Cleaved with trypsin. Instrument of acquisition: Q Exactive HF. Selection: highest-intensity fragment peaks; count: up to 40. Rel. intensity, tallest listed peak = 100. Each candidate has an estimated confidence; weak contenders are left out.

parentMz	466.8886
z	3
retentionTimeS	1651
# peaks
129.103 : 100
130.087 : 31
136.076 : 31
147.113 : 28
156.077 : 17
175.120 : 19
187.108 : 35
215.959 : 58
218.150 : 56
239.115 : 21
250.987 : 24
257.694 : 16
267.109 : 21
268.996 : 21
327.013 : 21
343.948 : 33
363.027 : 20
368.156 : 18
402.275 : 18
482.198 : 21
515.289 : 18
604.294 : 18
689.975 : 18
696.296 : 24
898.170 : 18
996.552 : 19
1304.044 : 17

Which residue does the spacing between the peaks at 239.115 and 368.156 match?
Subtraction gives 129.041, which matches the residue mass of glutamate (E) (129.043).

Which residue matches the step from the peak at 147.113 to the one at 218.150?
Peak-to-peak difference 71.037; matches alanine (A), residue mass 71.037.

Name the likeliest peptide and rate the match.
1. THEGGVDVGDVDAK 99%

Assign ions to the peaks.
* 129.10 = y1-H2O
* 130.09 = y1-NH3
* 147.11 = y1
* 218.15 = y2
* 239.12 = b2
* 368.16 = b3
* 482.20 = b5
* 604.29 = y6
* 696.30 = b7

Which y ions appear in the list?
y1, y2 and y6.

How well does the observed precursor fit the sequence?
The computed m/z is 466.8880; the error is therefore +1.2 ppm.